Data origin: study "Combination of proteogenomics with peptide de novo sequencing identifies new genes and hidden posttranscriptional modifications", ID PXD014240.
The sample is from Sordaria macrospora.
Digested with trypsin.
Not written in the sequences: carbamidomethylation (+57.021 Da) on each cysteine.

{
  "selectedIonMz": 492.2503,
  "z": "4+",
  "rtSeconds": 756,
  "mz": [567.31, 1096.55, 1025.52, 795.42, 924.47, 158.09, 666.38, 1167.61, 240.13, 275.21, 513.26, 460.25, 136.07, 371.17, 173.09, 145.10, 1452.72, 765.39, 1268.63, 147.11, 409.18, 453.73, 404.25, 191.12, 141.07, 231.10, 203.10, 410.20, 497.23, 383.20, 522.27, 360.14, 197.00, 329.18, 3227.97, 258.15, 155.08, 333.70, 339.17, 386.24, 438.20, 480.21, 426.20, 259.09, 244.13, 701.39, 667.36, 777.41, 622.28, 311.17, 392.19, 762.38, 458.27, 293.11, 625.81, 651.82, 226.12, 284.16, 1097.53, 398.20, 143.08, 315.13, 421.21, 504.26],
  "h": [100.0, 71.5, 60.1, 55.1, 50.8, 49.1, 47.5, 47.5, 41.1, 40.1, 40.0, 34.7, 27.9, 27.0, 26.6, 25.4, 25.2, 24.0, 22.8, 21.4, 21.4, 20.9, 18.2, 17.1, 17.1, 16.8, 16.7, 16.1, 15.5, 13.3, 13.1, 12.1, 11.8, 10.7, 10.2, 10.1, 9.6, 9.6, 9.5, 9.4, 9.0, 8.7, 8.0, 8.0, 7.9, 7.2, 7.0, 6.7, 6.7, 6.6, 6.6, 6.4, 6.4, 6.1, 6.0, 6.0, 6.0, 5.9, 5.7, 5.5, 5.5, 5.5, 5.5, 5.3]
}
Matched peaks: 147.11 (y1 +K), 275.21 (y2 +K), 404.25 (y3 +E), 567.31 (y4 +Y), 284.16 (y4++), 666.38 (y5 +V), 333.70 (y5++), 795.42 (y6 +E), 924.47 (y7 +E), 1025.52 (y8 +T), 513.26 (y8++), 1096.55 (y9 +A), 1268.63 (y11 +TA), 1452.72 (y13 +PS), 762.38 (y14++ +A), 315.13 (b3 +NAE), 386.24 (y3-H2O), 777.41 (y6-H2O), 453.73 (y7-H2O++), 504.26 (y8-H2O++), 625.81 (y11-H2O++), 426.20 (b4-NH3), 497.23 (b5-NH3), 158.09 (a2), 143.08 (int(AA)), 145.10 (int(TA-CO)), 155.08 (int(TA-H2O)), 173.09 (int(TA)), 203.10 (int(TE-CO)), 226.12 (int(TAA-H2O)), 231.10 (int(TE)), 240.13 (int(EK-H2O)), 244.13 (int(TAA)), 258.15 (int(EK)), 259.09 (int(EE)), 293.11 (int(YE)), 311.17 (int(AEK-H2O)), 329.18 (int(AEK)), 360.14 (int(TEE)), 421.21 (int(YEK))
Possible sequences:
1) NAEKAPSTAATEEVYEKK, high, 99%
PTMs: none
Formula: C84H136N22O32
Precursor error: +1.5 ppm
Matched intensity: 72%
Backbone bonds with an ion: 13 of 17
Protein match: Cytochrome P450 (SMACR_07502, A0A8S8ZDS4)
Precursor neutral mass: 1964.972 Da
Stretches of unproven order: N1-E3, P6-S7, T8-A9